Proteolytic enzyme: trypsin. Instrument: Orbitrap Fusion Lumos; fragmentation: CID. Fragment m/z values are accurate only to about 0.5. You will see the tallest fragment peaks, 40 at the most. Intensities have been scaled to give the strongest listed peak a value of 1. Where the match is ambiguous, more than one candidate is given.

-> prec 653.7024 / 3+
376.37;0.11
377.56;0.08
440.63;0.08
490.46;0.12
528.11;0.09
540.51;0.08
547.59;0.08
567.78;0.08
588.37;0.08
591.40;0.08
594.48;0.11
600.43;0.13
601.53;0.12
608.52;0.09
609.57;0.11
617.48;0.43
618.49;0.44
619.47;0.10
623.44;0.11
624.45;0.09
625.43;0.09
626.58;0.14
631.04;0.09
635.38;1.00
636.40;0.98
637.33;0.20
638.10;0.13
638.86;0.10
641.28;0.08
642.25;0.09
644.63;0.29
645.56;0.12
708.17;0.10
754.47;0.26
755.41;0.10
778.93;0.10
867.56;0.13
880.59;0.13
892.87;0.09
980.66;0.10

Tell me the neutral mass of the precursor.
1958.085 Da, obtained as 3 × (m/z − 1.00728).

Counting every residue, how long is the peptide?
Length: 14 residues.

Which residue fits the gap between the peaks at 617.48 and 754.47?
A residue mass of 137.06, that of histidine (H), matches the observed gap of 136.99.

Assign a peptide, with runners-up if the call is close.
[+229.1629]-VFFEQVLIHDVLDR (confidence 99%)

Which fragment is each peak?
ion	m/z
y_9++	540.51
b_8-H2O++	594.48
y_5-NH3	600.43
y_5	617.48
b_3	623.44
y_6	754.47
y_6 isotope	755.41
b_11++	778.93
y_7	867.56
b_5	880.59
y_8	980.66

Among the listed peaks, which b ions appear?
b3, b5 and b11.

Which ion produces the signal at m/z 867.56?
The ion y_7 accounts for m/z 867.56: the last 7 residues (IHDVLDR), charge 1+.

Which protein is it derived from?
Permease (Synpcc7942_0518, Q31QW9), residues 344 to 357.

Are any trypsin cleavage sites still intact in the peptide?
No.